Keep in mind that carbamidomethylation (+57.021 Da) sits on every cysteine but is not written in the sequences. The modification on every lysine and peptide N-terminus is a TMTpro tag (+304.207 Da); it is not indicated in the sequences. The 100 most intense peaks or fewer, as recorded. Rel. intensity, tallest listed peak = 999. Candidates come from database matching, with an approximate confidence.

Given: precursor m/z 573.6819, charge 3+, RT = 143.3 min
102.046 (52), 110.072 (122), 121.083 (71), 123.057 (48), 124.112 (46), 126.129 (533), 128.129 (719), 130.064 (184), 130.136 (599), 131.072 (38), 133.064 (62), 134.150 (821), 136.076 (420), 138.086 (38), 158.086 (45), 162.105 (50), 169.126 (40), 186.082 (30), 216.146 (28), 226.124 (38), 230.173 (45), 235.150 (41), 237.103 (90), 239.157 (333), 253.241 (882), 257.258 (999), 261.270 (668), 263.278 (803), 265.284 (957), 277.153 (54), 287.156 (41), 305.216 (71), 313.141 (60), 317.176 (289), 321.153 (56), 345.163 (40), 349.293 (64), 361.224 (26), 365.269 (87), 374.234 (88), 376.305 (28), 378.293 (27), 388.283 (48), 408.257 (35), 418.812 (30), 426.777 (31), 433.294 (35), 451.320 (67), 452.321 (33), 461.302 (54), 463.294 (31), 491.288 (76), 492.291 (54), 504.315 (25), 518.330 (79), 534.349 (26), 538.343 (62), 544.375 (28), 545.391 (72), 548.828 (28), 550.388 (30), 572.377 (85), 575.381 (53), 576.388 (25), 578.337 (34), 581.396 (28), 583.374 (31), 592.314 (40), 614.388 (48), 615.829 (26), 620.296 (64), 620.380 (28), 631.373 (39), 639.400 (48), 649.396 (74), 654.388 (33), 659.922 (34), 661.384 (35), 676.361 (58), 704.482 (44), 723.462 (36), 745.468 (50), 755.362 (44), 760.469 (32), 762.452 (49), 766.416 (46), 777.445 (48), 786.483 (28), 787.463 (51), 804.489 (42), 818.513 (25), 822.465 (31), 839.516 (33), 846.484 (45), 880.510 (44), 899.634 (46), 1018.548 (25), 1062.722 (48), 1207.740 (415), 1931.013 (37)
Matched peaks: y1 +K 451.32, y2 +S 538.34, y3 +T 639.40, b1 +W 491.29, b4 +IVT 804.49, b4-H2O 786.48, a1 463.29, imm(Y) 136.08, tag reporter 126.13, tag reporter 128.13, tag reporter 130.14, tag reporter 134.15, y1 isotope 452.32
Proposed sequence: WIVTLYTSK (prob. 90%)
Monoisotopic mass: 1718.0264 Da | Mass error: -1.5 ppm | Backbone bonds with an ion: 5 of 8 | From protein: Dehydrogenase/reductase 1 (Dhrs1, G3HDD0) | Residues: 304-312 | Taxon: Cricetulus griseus | Measured neutral mass: 1718.024 Da

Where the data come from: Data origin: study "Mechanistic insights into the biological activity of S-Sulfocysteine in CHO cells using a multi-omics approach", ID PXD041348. The origin of the sample is Cricetulus griseus. Sample conditions: run type: fraction series; strain: CHO-K1 GS; material: cells; extract: tryptic peptides, high pH reversed-phase fraction; fraction: fraction 4. Enzyme: trypsin. Measured on timsTOF Pro.